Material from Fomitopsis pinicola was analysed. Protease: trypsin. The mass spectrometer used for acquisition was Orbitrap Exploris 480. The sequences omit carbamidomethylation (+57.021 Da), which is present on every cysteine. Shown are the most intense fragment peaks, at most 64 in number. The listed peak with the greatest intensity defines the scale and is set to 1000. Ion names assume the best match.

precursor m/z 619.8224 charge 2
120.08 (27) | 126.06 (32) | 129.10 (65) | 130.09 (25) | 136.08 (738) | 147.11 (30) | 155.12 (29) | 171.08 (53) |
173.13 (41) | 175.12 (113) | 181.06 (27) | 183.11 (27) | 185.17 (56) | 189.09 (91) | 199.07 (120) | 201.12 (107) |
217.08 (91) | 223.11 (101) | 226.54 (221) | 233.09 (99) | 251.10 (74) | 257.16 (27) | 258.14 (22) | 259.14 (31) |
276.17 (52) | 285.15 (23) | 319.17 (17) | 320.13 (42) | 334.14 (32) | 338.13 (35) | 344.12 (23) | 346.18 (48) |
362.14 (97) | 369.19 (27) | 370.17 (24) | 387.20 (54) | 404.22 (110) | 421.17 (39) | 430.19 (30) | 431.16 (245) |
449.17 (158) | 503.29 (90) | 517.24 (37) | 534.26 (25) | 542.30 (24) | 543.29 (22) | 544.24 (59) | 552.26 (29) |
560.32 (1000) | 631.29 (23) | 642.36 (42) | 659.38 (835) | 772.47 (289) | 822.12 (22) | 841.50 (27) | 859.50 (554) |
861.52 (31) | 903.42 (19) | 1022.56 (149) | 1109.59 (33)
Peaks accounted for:
mz,ion
560.32,y5+
659.38,y6+
136.08,imm Y
859.50,y8+
772.47,y7+
449.17,b4-H2O+
1022.56,y9+
199.07,b2-H2O+
175.12,y1+
404.22,y3+
201.12,int. SL
223.11,int. SY-CO
233.09,int. SY-H2O
362.14,b3-H2O+
217.08,b2+
189.09,a2+
503.29,y4+
251.10,int. SY
387.20,y3-NH3+
276.17,y2+
642.36,y6-NH3+
320.13,int. SYS-H2O
173.13,int. SL-CO
338.13,int. SYS
1109.59,y10+
259.14,y2-NH3+
841.50,y8-H2O+
183.11,int. SL-H2O
542.30,y5-H2O+
543.29,y5-NH3+
Candidate: ESYSLVGVQTR
Match confidence: 0.99
Modified residues: none
Explained intensity: 79%
Bond coverage: 10 of 10
Protein match: Linoleate diol synthase (FOMPIDRAFT_99109, S8FQU7)
Precursor neutral mass: 1237.630 Da